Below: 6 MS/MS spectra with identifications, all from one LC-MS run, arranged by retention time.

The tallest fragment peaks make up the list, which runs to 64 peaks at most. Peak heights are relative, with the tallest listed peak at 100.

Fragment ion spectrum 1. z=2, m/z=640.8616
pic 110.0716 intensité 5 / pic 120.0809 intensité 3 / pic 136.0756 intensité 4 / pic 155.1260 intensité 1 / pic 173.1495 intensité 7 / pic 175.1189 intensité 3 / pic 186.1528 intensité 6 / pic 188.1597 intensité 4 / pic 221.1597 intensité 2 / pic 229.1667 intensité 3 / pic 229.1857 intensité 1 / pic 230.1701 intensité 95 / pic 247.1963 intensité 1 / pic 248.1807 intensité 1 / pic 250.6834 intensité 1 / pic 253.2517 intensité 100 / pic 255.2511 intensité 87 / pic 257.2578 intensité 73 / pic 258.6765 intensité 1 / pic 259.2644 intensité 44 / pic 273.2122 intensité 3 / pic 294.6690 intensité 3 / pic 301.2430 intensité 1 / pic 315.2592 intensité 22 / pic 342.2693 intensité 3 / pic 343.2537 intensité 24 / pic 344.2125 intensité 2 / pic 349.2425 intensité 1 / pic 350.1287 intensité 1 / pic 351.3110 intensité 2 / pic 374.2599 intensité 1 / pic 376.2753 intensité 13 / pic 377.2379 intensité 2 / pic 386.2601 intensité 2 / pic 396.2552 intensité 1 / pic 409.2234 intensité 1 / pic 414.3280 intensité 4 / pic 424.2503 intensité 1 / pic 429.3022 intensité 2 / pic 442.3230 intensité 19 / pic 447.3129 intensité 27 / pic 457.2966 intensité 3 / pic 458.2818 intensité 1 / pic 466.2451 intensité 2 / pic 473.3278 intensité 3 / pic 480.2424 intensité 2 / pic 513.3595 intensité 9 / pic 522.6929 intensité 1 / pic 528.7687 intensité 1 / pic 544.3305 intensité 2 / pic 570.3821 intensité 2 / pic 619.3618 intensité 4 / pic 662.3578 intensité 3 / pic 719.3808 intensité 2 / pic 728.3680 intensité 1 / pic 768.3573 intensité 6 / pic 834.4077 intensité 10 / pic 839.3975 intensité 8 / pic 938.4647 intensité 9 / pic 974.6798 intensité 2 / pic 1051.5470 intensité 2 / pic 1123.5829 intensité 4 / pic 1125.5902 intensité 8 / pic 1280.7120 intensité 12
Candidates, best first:
#1 [+229.1629]-IVAC[+45.9877]GDAK[+229.1629] 90%
Protein: Actin-interacting protein 1-2 (KIW84_070124, A0A9D4VGM4); Location: 117-124
Peak labels:
pic 110.0716 intensité 5 (?) / pic 120.0809 intensité 3 (?) / pic 136.0756 intensité 4 (?) / pic 155.1260 intensité 1 (?) / pic 173.1495 intensité 7 (?) / pic 175.1189 intensité 3 (?) / pic 186.1528 intensité 6 (?) / pic 188.1597 intensité 4 (?) / pic 221.1597 intensité 2 (?) / pic 229.1667 intensité 3 (?) / pic 229.1857 intensité 1 (?) / pic 230.1701 intensité 95 (cleaved tag) / pic 247.1963 intensité 1 (?) / pic 248.1807 intensité 1 (?) / pic 250.6834 intensité 1 (?) / pic 253.2517 intensité 100 (?) / pic 255.2511 intensité 87 (?) / pic 257.2578 intensité 73 (?) / pic 258.6765 intensité 1 (?) / pic 259.2644 intensité 44 (?) / pic 273.2122 intensité 3 (?) / pic 294.6690 intensité 3 (?) / pic 301.2430 intensité 1 (?) / pic 315.2592 intensité 22 (a1) / pic 342.2693 intensité 3 (?) / pic 343.2537 intensité 24 (b1) / pic 344.2125 intensité 2 (?) / pic 349.2425 intensité 1 (?) / pic 350.1287 intensité 1 (?) / pic 351.3110 intensité 2 (?) / pic 374.2599 intensité 1 (?) / pic 376.2753 intensité 13 (y1) / pic 377.2379 intensité 2 (?) / pic 386.2601 intensité 2 (?) / pic 396.2552 intensité 1 (?) / pic 409.2234 intensité 1 (?) / pic 414.3280 intensité 4 (a2) / pic 424.2503 intensité 1 (?) / pic 429.3022 intensité 2 (y2-18) / pic 442.3230 intensité 19 (b2) / pic 447.3129 intensité 27 (y2) / pic 457.2966 intensité 3 (?) / pic 458.2818 intensité 1 (?) / pic 466.2451 intensité 2 (?) / pic 473.3278 intensité 3 (?) / pic 480.2424 intensité 2 (?) / pic 513.3595 intensité 9 (b3) / pic 522.6929 intensité 1 (?) / pic 528.7687 intensité 1 (?) / pic 544.3305 intensité 2 (y3-18) / pic 570.3821 intensité 2 (?) / pic 619.3618 intensité 4 (y4) / pic 662.3578 intensité 3 (b4) / pic 719.3808 intensité 2 (b5) / pic 728.3680 intensité 1 (?) / pic 768.3573 intensité 6 (y5) / pic 834.4077 intensité 10 (b6) / pic 839.3975 intensité 8 (y6) / pic 938.4647 intensité 9 (y7) / pic 974.6798 intensité 2 (?) / pic 1051.5470 intensité 2 (?) / pic 1123.5829 intensité 4 (?) / pic 1125.5902 intensité 8 (?) / pic 1280.7120 intensité 12 (precursor)

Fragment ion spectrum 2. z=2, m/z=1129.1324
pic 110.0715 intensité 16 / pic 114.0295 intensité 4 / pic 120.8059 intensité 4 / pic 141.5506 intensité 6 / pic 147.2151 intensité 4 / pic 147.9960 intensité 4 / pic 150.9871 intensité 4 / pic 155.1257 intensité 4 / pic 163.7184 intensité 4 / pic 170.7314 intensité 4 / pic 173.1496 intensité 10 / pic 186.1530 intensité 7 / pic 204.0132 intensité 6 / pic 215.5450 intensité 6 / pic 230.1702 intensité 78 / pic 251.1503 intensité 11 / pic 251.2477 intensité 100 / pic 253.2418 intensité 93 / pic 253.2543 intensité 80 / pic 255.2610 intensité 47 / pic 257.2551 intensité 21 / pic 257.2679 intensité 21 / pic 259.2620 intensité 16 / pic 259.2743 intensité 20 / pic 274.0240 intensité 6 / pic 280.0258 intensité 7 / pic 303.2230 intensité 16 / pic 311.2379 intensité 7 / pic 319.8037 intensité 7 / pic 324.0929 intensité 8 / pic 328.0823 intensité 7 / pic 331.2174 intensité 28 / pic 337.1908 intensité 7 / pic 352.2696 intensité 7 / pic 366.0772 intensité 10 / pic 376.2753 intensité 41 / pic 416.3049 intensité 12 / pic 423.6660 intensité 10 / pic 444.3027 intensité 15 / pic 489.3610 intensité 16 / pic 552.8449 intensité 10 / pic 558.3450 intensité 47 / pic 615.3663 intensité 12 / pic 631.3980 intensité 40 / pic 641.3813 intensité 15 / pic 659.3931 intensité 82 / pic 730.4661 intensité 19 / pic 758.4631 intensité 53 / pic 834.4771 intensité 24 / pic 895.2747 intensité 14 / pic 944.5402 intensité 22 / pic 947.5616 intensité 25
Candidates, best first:
#1 (tmt)-TLNTVWTQHLSEEIK(tmt) 99%
Elemental formula: C96[13C]8H167N23[15N]2O30; Calculated monoisotopic mass: 2256.2520 Da; Explained intensity: 48%; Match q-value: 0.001; Protein: 60S ribosomal protein L3 (KIW84_065169, A0A9D4WFY5); Location: 101-115
Peak labels:
pic 110.0715 intensité 16 (immonium H) / pic 114.0295 intensité 4 (?) / pic 120.8059 intensité 4 (?) / pic 141.5506 intensité 6 (?) / pic 147.2151 intensité 4 (?) / pic 147.9960 intensité 4 (?) / pic 150.9871 intensité 4 (?) / pic 155.1257 intensité 4 (?) / pic 163.7184 intensité 4 (?) / pic 170.7314 intensité 4 (?) / pic 173.1496 intensité 10 (?) / pic 186.1530 intensité 7 (?) / pic 204.0132 intensité 6 (?) / pic 215.5450 intensité 6 (?) / pic 230.1702 intensité 78 (cleaved tag) / pic 251.1503 intensité 11 (?) / pic 251.2477 intensité 100 (?) / pic 253.2418 intensité 93 (?) / pic 253.2543 intensité 80 (?) / pic 255.2610 intensité 47 (?) / pic 257.2551 intensité 21 (?) / pic 257.2679 intensité 21 (?) / pic 259.2620 intensité 16 (?) / pic 259.2743 intensité 20 (?) / pic 274.0240 intensité 6 (?) / pic 280.0258 intensité 7 (?) / pic 303.2230 intensité 16 (a1) / pic 311.2379 intensité 7 (?) / pic 319.8037 intensité 7 (?) / pic 324.0929 intensité 8 (?) / pic 328.0823 intensité 7 (?) / pic 331.2174 intensité 28 (b1) / pic 337.1908 intensité 7 (?) / pic 352.2696 intensité 7 (?) / pic 366.0772 intensité 10 (?) / pic 376.2753 intensité 41 (y1) / pic 416.3049 intensité 12 (a2) / pic 423.6660 intensité 10 (?) / pic 444.3027 intensité 15 (b2) / pic 489.3610 intensité 16 (y2) / pic 552.8449 intensité 10 (?) / pic 558.3450 intensité 47 (b3) / pic 615.3663 intensité 12 (?) / pic 631.3980 intensité 40 (a4) / pic 641.3813 intensité 15 (b4-18) / pic 659.3931 intensité 82 (b4) / pic 730.4661 intensité 19 (a5) / pic 758.4631 intensité 53 (b5) / pic 834.4771 intensité 24 (y5) / pic 895.2747 intensité 14 (?) / pic 944.5402 intensité 22 (b6) / pic 947.5616 intensité 25 (y6)

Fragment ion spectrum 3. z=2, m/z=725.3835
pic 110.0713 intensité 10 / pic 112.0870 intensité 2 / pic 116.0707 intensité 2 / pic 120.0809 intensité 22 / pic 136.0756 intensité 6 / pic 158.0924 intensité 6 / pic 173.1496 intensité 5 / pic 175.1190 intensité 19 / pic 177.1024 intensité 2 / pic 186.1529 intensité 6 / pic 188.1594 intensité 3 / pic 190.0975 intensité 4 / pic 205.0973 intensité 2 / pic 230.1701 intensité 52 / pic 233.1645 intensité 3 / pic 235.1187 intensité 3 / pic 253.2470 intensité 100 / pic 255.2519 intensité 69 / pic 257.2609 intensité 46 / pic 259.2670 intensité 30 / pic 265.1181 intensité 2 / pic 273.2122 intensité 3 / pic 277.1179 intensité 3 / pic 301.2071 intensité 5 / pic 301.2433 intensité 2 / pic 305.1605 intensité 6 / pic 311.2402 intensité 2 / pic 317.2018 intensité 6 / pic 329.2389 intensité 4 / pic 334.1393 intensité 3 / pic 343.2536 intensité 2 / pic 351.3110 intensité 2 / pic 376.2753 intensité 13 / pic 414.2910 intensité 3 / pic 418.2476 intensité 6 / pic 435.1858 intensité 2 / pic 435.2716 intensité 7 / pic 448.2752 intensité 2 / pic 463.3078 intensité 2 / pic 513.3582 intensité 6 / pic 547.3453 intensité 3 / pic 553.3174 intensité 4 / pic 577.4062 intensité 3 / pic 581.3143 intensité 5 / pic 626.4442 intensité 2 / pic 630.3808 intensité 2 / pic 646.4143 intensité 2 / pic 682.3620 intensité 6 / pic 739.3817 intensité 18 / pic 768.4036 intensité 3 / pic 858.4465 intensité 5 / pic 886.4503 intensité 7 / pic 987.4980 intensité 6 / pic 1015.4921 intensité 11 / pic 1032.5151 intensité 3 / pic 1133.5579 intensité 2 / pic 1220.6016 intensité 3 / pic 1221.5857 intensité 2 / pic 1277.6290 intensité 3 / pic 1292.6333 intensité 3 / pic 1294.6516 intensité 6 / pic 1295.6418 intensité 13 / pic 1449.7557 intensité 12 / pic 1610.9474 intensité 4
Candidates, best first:
#1 (tmt)-STYTGFELFR 99%
Elemental formula: C65[13C]4H101N14[15N]O19; Calculated monoisotopic mass: 1448.7503 Da; Explained intensity: 36%; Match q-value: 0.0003; Protein: Eukaryotic translation initiation factor 3 subunit B (KIW84_051174, A0A9D4WLU4); Location: 438-447
Peak labels:
pic 110.0713 intensité 10 (?) / pic 112.0870 intensité 2 (immonium R-17) / pic 116.0707 intensité 2 (?) / pic 120.0809 intensité 22 (immonium F) / pic 136.0756 intensité 6 (immonium Y) / pic 158.0924 intensité 6 (y1-17) / pic 173.1496 intensité 5 (?) / pic 175.1190 intensité 19 (y1) / pic 177.1024 intensité 2 (?) / pic 186.1529 intensité 6 (?) / pic 188.1594 intensité 3 (?) / pic 190.0975 intensité 4 (?) / pic 205.0973 intensité 2 (?) / pic 230.1701 intensité 52 (cleaved tag) / pic 233.1645 intensité 3 (?) / pic 235.1187 intensité 3 (?) / pic 253.2470 intensité 100 (?) / pic 255.2519 intensité 69 (?) / pic 257.2609 intensité 46 (?) / pic 259.2670 intensité 30 (?) / pic 265.1181 intensité 2 (?) / pic 273.2122 intensité 3 (?) / pic 277.1179 intensité 3 (?) / pic 301.2071 intensité 5 (?) / pic 301.2433 intensité 2 (?) / pic 305.1605 intensité 6 (y2-17) / pic 311.2402 intensité 2 (?) / pic 317.2018 intensité 6 (b1) / pic 329.2389 intensité 4 (?) / pic 334.1393 intensité 3 (internal GFE) / pic 343.2536 intensité 2 (?) / pic 351.3110 intensité 2 (?) / pic 376.2753 intensité 13 (?) / pic 414.2910 intensité 3 (?) / pic 418.2476 intensité 6 (b2) / pic 435.1858 intensité 2 (internal TGFE) / pic 435.2716 intensité 7 (y3) / pic 448.2752 intensité 2 (?) / pic 463.3078 intensité 2 (?) / pic 513.3582 intensité 6 (?) / pic 547.3453 intensité 3 (?) / pic 553.3174 intensité 4 (a3) / pic 577.4062 intensité 3 (?) / pic 581.3143 intensité 5 (b3) / pic 626.4442 intensité 2 (?) / pic 630.3808 intensité 2 (?) / pic 646.4143 intensité 2 (?) / pic 682.3620 intensité 6 (b4) / pic 739.3817 intensité 18 (b5) / pic 768.4036 intensité 3 (y6) / pic 858.4465 intensité 5 (?) / pic 886.4503 intensité 7 (b6) / pic 987.4980 intensité 6 (a7) / pic 1015.4921 intensité 11 (b7) / pic 1032.5151 intensité 3 (y8) / pic 1133.5579 intensité 2 (y9) / pic 1220.6016 intensité 3 (?) / pic 1221.5857 intensité 2 (?) / pic 1277.6290 intensité 3 (?) / pic 1292.6333 intensité 3 (?) / pic 1294.6516 intensité 6 (?) / pic 1295.6418 intensité 13 (?) / pic 1449.7557 intensité 12 (precursor) / pic 1610.9474 intensité 4 (?)

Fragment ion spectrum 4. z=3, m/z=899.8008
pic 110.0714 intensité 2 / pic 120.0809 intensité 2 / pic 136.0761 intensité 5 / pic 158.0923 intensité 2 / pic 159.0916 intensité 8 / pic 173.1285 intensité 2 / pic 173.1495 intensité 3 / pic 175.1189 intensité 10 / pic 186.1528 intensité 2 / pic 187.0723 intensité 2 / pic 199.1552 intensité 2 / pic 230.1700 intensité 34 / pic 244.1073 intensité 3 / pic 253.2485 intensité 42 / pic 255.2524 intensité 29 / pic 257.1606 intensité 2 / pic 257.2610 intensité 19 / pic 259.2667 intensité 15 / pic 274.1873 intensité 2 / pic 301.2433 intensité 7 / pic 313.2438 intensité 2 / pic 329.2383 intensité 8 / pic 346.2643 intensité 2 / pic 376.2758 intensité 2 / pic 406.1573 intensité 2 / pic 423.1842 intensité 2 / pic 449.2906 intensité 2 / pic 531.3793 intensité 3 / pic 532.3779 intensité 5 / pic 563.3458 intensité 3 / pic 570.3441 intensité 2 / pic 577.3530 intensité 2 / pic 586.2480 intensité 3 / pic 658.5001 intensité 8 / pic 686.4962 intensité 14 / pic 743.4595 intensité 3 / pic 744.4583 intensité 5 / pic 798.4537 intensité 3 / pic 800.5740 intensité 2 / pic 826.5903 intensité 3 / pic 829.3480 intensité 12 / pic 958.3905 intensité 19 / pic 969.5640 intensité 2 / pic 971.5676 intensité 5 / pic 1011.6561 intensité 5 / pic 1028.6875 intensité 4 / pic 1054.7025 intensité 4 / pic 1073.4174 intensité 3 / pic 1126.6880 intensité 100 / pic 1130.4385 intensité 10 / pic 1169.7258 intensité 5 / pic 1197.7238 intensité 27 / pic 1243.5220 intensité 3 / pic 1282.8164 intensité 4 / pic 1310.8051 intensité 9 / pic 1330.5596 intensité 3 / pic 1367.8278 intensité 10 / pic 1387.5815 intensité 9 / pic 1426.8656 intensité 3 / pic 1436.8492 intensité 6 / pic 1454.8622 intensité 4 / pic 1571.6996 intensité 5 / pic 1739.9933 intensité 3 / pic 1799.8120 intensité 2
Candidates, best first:
#1 [+229.1629]-VK[+229.1629]PDLDALGSLGDEGWYC[+45.9877]VR 90%
Protein: Gfo/Idh/MocA-like oxidoreductase N-terminal domain-containing protein (KIW84_012615, A0A9D5GWY1); Location: 175-194
Peak labels:
pic 110.0714 intensité 2 (?) / pic 120.0809 intensité 2 (?) / pic 136.0761 intensité 5 (immonium Y) / pic 158.0923 intensité 2 (y1-17) / pic 159.0916 intensité 8 (immonium W) / pic 173.1285 intensité 2 (?) / pic 173.1495 intensité 3 (?) / pic 175.1189 intensité 10 (y1) / pic 186.1528 intensité 2 (?) / pic 187.0723 intensité 2 (internal DA) / pic 199.1552 intensité 2 (?) / pic 230.1700 intensité 34 (cleaved tag) / pic 244.1073 intensité 3 (internal GW) / pic 253.2485 intensité 42 (?) / pic 255.2524 intensité 29 (?) / pic 257.1606 intensité 2 (y2-17) / pic 257.2610 intensité 19 (?) / pic 259.2667 intensité 15 (?) / pic 274.1873 intensité 2 (y2) / pic 301.2433 intensité 7 (a1) / pic 313.2438 intensité 2 (?) / pic 329.2383 intensité 8 (b1) / pic 346.2643 intensité 2 (?) / pic 376.2758 intensité 2 (?) / pic 406.1573 intensité 2 (y3-17) / pic 423.1842 intensité 2 (y3) / pic 449.2906 intensité 2 (?) / pic 531.3793 intensité 3 (?) / pic 532.3779 intensité 5 (?) / pic 563.3458 intensité 3 (?) / pic 570.3441 intensité 2 (internal K[+229.1629]PD) / pic 577.3530 intensité 2 (?) / pic 586.2480 intensité 3 (y4) / pic 658.5001 intensité 8 (a2) / pic 686.4962 intensité 14 (b2) / pic 743.4595 intensité 3 (?) / pic 744.4583 intensité 5 (?) / pic 798.4537 intensité 3 (?) / pic 800.5740 intensité 2 (?) / pic 826.5903 intensité 3 (?) / pic 829.3480 intensité 12 (y6) / pic 958.3905 intensité 19 (y7) / pic 969.5640 intensité 2 (?) / pic 971.5676 intensité 5 (?) / pic 1011.6561 intensité 5 (b5) / pic 1028.6875 intensité 4 (?) / pic 1054.7025 intensité 4 (?) / pic 1073.4174 intensité 3 (y8) / pic 1126.6880 intensité 100 (b6) / pic 1130.4385 intensité 10 (y9) / pic 1169.7258 intensité 5 (a7) / pic 1197.7238 intensité 27 (b7) / pic 1243.5220 intensité 3 (y10) / pic 1282.8164 intensité 4 (a8) / pic 1310.8051 intensité 9 (b8) / pic 1330.5596 intensité 3 (y11) / pic 1367.8278 intensité 10 (b9) / pic 1387.5815 intensité 9 (y12) / pic 1426.8656 intensité 3 (a10) / pic 1436.8492 intensité 6 (b10-18) / pic 1454.8622 intensité 4 (b10) / pic 1571.6996 intensité 5 (y14) / pic 1739.9933 intensité 3 (b13) / pic 1799.8120 intensité 2 (y16)

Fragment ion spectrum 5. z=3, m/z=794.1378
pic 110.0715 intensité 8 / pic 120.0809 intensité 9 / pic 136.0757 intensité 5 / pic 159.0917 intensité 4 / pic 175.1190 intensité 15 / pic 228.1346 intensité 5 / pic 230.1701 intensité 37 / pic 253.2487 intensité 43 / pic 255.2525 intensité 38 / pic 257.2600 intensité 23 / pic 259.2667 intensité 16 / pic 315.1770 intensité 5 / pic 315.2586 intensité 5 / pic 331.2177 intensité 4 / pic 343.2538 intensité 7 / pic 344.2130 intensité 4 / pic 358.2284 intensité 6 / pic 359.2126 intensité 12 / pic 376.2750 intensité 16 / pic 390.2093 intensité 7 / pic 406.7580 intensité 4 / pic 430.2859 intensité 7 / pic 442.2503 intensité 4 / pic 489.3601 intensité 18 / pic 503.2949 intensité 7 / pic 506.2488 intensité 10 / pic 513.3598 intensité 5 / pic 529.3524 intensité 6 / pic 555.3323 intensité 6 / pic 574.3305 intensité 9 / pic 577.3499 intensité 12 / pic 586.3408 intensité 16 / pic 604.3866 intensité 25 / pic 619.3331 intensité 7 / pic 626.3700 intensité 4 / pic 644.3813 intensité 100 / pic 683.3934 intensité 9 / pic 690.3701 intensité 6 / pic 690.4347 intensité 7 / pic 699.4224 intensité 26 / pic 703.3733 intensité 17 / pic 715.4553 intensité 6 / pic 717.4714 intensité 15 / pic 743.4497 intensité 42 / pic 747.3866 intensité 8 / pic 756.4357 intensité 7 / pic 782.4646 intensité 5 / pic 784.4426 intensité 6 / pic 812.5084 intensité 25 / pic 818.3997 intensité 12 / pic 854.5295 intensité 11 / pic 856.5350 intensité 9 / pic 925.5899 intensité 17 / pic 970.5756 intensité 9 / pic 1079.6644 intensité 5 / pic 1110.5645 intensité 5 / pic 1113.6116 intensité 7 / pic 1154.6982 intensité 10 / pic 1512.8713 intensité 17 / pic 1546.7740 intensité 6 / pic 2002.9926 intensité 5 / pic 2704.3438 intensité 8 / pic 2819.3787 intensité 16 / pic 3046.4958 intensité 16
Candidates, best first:
#1 (tmt)-NLELLLTAGIGSDHIDLK(tmt) 99%
Elemental formula: C101[13C]8H184N24[15N]2O32; Calculated monoisotopic mass: 2379.3779 Da; Explained intensity: 29%; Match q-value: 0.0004; Protein: Formate dehydrogenase, mitochondrial (KIW84_011479, A0A9D5BF15); Location: 112-129
Peak labels:
pic 110.0715 intensité 8 (immonium H) / pic 120.0809 intensité 9 (?) / pic 136.0757 intensité 5 (?) / pic 159.0917 intensité 4 (?) / pic 175.1190 intensité 15 (?) / pic 228.1346 intensité 5 (internal GIG) / pic 230.1701 intensité 37 (cleaved tag) / pic 253.2487 intensité 43 (?) / pic 255.2525 intensité 38 (?) / pic 257.2600 intensité 23 (?) / pic 259.2667 intensité 16 (?) / pic 315.1770 intensité 5 (?) / pic 315.2586 intensité 5 (?) / pic 331.2177 intensité 4 (?) / pic 343.2538 intensité 7 (?) / pic 344.2130 intensité 4 (b1) / pic 358.2284 intensité 6 (?) / pic 359.2126 intensité 12 (?) / pic 376.2750 intensité 16 (y1) / pic 390.2093 intensité 7 (?) / pic 406.7580 intensité 4 (?) / pic 430.2859 intensité 7 (?) / pic 442.2503 intensité 4 (?) / pic 489.3601 intensité 18 (y2) / pic 503.2949 intensité 7 (?) / pic 506.2488 intensité 10 (?) / pic 513.3598 intensité 5 (?) / pic 529.3524 intensité 6 (?) / pic 555.3323 intensité 6 (?) / pic 574.3305 intensité 9 (?) / pic 577.3499 intensité 12 (?) / pic 586.3408 intensité 16 (b3) / pic 604.3866 intensité 25 (y3) / pic 619.3331 intensité 7 (?) / pic 626.3700 intensité 4 (?) / pic 644.3813 intensité 100 (?) / pic 683.3934 intensité 9 (?) / pic 690.3701 intensité 6 (?) / pic 690.4347 intensité 7 (?) / pic 699.4224 intensité 26 (b4) / pic 703.3733 intensité 17 (?) / pic 715.4553 intensité 6 (?) / pic 717.4714 intensité 15 (y4) / pic 743.4497 intensité 42 (?) / pic 747.3866 intensité 8 (?) / pic 756.4357 intensité 7 (?) / pic 782.4646 intensité 5 (?) / pic 784.4426 intensité 6 (?) / pic 812.5084 intensité 25 (b5) / pic 818.3997 intensité 12 (?) / pic 854.5295 intensité 11 (y5) / pic 856.5350 intensité 9 (?) / pic 925.5899 intensité 17 (b6) / pic 970.5756 intensité 9 (?) / pic 1079.6644 intensité 5 (b8-18) / pic 1110.5645 intensité 5 (?) / pic 1113.6116 intensité 7 (y8) / pic 1154.6982 intensité 10 (b9) / pic 1512.8713 intensité 17 (?) / pic 1546.7740 intensité 6 (?) / pic 2002.9926 intensité 5 (?) / pic 2704.3438 intensité 8 (?) / pic 2819.3787 intensité 16 (?) / pic 3046.4958 intensité 16 (?)

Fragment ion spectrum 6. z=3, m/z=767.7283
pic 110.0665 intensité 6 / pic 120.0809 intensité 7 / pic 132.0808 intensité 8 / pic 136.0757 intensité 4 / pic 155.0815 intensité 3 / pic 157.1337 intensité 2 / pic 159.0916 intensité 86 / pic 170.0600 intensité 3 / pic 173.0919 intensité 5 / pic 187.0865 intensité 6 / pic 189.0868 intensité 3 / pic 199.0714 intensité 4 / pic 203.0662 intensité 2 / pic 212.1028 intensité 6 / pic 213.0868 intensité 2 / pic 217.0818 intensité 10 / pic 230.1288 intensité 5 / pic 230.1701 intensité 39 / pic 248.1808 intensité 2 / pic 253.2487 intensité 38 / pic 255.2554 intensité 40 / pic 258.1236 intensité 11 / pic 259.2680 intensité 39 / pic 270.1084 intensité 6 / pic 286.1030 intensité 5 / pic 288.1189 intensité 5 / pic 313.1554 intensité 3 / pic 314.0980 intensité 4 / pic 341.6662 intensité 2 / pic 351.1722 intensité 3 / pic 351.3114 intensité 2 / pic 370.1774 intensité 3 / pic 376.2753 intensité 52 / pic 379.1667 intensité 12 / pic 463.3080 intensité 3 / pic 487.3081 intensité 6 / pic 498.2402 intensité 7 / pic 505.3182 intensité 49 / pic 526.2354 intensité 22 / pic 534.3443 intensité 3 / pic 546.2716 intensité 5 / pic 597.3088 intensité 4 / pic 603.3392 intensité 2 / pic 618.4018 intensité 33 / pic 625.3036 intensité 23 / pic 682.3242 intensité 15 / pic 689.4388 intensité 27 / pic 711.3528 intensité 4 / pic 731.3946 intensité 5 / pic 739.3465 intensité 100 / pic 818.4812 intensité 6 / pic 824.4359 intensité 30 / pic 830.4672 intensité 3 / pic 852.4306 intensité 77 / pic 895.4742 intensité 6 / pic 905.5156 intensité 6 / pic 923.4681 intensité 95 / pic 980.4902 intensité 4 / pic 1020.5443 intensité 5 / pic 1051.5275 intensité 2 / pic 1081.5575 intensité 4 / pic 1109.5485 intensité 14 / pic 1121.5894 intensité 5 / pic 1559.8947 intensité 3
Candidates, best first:
#1 [+229.1629]-C[+45.9877]FVGGLAWATDSEALEK[+229.1629] 90%
Protein: RRM domain-containing protein (KIW84_074267, A0A9D4VRV7); Location: 10-26
Peak labels:
pic 110.0665 intensité 6 (?) / pic 120.0809 intensité 7 (immonium F) / pic 132.0808 intensité 8 (?) / pic 136.0757 intensité 4 (?) / pic 155.0815 intensité 3 (internal AT-18) / pic 157.1337 intensité 2 (?) / pic 159.0916 intensité 86 (immonium W) / pic 170.0600 intensité 3 (?) / pic 173.0919 intensité 5 (internal AT) / pic 187.0865 intensité 6 (?) / pic 189.0868 intensité 3 (internal TD-28) / pic 199.0714 intensité 4 (internal TD-18) / pic 203.0662 intensité 2 (internal DS) / pic 212.1028 intensité 6 (?) / pic 213.0868 intensité 2 (?) / pic 217.0818 intensité 10 (internal TD) / pic 230.1288 intensité 5 (internal AW-28) / pic 230.1701 intensité 39 (cleaved tag) / pic 248.1808 intensité 2 (?) / pic 253.2487 intensité 38 (?) / pic 255.2554 intensité 40 (?) / pic 258.1236 intensité 11 (internal AW) / pic 259.2680 intensité 39 (?) / pic 270.1084 intensité 6 (internal ATD-18) / pic 286.1030 intensité 5 (?) / pic 288.1189 intensité 5 (internal ATD) / pic 313.1554 intensité 3 (?) / pic 314.0980 intensité 4 (?) / pic 341.6662 intensité 2 (?) / pic 351.1722 intensité 3 (a1) / pic 351.3114 intensité 2 (?) / pic 370.1774 intensité 3 (?) / pic 376.2753 intensité 52 (y1) / pic 379.1667 intensité 12 (b1) / pic 463.3080 intensité 3 (?) / pic 487.3081 intensité 6 (y2-18) / pic 498.2402 intensité 7 (a2) / pic 505.3182 intensité 49 (y2) / pic 526.2354 intensité 22 (b2) / pic 534.3443 intensité 3 (?) / pic 546.2716 intensité 5 (?) / pic 597.3088 intensité 4 (a3) / pic 603.3392 intensité 2 (?) / pic 618.4018 intensité 33 (y3) / pic 625.3036 intensité 23 (b3) / pic 682.3242 intensité 15 (b4) / pic 689.4388 intensité 27 (y4) / pic 711.3528 intensité 4 (a5) / pic 731.3946 intensité 5 (?) / pic 739.3465 intensité 100 (b5) / pic 818.4812 intensité 6 (y5) / pic 824.4359 intensité 30 (a6) / pic 830.4672 intensité 3 (?) / pic 852.4306 intensité 77 (b6) / pic 895.4742 intensité 6 (a7) / pic 905.5156 intensité 6 (y6) / pic 923.4681 intensité 95 (b7) / pic 980.4902 intensité 4 (?) / pic 1020.5443 intensité 5 (y7) / pic 1051.5275 intensité 2 (?) / pic 1081.5575 intensité 4 (a8) / pic 1109.5485 intensité 14 (b8) / pic 1121.5894 intensité 5 (y8) / pic 1559.8947 intensité 3 (?)

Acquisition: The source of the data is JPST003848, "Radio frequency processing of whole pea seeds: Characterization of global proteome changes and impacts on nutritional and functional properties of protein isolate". The sample analysed here came from Lathyrus oleraceus subsp. oleraceus. Sample details: material: seed protein isolate. Enzymatic digestion was performed using trypsin. Measurements were performed with Q Exactive as the instrument.